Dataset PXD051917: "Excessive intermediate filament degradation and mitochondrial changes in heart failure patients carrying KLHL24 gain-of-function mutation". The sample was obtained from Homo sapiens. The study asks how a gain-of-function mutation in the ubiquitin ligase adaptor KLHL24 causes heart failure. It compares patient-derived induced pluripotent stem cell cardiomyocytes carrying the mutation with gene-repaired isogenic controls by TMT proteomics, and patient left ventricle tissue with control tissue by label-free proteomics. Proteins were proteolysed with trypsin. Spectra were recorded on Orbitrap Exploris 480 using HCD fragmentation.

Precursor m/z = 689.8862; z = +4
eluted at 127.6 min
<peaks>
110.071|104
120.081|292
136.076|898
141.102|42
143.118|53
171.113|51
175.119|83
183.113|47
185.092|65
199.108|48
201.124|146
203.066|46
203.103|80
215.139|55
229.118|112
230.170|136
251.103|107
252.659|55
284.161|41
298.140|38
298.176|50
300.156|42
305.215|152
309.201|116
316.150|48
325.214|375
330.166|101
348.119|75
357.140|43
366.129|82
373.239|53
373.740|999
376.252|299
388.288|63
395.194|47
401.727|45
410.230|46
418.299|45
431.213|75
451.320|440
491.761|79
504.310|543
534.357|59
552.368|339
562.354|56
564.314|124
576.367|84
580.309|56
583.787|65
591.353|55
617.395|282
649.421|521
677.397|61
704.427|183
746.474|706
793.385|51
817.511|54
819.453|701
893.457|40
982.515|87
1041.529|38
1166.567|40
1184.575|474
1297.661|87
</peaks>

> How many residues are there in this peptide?
20 residues in total.

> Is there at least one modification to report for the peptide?
Yes. To be listed: a TMTpro tag on the N-terminus and a TMTpro tag on K20.

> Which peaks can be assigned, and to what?
451.320 y1 +K[TMTpro] | 552.368 y2 +T | 649.421 y3 +P | 325.214 y3²⁺ | 746.474 y4 +P | 373.740 y4²⁺ | 817.511 y5 +A | 376.252 b1 +[TMTpro]-A | 504.310 b2 +Q | 617.395 b3 +L | 704.427 b4 +S | 819.453 b5 +D | 982.515 b6 +Y | 1184.575 b8 +SD | 1297.661 b9 +I | 534.357 y2-H2O | 1166.567 b8-H2O | 171.113 int(PT-CO) | 183.113 int(LS-H2O) | 185.092 int(TT-H2O) | 199.108 int(PT) | 201.124 int(LS) | 203.066 int(SD) | 203.103 int(TT) | 215.139 int(TL) | 229.118 int(DI) | 251.103 int(YS) | 298.140 int(LSD-H2O) | 300.156 int(DLA) | 316.150 int(LSD) | 330.166 int(TLD) | 348.119 int(SDY-H2O) | 366.129 int(SDY) | 431.213 int(TTLD) | 136.076 Imm-Y | 305.215 tag ion

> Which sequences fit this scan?
[TMTpro]-AQLSDYSDIVTTLDLAPPTK[TMTpro] (prob. 99%)

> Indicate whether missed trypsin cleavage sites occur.
None present.

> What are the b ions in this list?
b1, b2, b3, b4, b5, b6, b8 and b9.

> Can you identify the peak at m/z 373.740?
The m/z 373.740 peak is y4²⁺, meaning the last 4 residues (PPTK), charge 2+.

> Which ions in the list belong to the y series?
y1, y2, y3, y4 and y5.